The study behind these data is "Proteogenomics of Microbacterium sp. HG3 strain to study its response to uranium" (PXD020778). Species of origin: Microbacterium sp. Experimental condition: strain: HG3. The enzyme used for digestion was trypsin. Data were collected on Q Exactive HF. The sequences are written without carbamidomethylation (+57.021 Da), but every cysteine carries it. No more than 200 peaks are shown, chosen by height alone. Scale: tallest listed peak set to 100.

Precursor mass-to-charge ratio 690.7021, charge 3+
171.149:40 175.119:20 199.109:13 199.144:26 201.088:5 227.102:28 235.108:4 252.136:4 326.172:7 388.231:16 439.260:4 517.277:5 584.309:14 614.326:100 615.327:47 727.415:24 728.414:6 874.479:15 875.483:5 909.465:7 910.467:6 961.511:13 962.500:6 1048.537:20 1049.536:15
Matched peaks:
- y1 +R, 175.119
- y4 +AAA, 388.231
- y5 +E, 517.277
- y6 +P, 614.326
- y7 +L, 727.415
- y8 +F, 874.479
- y9 +S, 961.511
- y10 +S, 1048.537
- b2 +VV, 199.144
- b6, 584.309
- b9 +PEV, 909.465
- a2, 171.149
- int PE-CO, 199.109
- int EA, 201.088
- int PE, 227.102
- int SF, 235.108
- int PEV, 326.172
- y6 13C, 615.327
- y7 13C, 728.414
- y8 13C, 875.483
- b9 13C, 910.467
- y10 13C, 1049.536
Leading candidate: VVEANAPEVLSSFLPEAAAR (confidence 0.99)
Calculated monoisotopic mass: 2069.0793 Da; Mass error: +2.5 ppm; Matched intensity: 97%; Protein: tRNA (guanine-N(7)-)-methyltransferase (trmB, A0AAJ5V6S3); Observed mass: 2069.084 Da; Order not fixed by the main ion series: E3-A6, P7-V9